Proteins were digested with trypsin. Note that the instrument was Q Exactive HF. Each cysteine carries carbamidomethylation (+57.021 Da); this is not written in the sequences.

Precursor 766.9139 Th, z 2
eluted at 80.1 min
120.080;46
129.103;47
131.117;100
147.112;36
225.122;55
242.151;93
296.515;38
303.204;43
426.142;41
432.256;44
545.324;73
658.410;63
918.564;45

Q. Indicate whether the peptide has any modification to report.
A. No, nothing to report.

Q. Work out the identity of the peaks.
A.
147.112	y1
303.204	y3
545.324	y5
658.410	y6
918.564	y8
242.151	b2
129.103	y1-H2O
225.122	b2-NH3
120.080	immonium F

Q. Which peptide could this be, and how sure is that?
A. LQEEDFLLLEGVK (99%)

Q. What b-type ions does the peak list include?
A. b2.

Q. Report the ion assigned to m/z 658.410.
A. Peak at m/z 658.410, assigned y6: the last 6 residues (LLEGVK), charge 1+.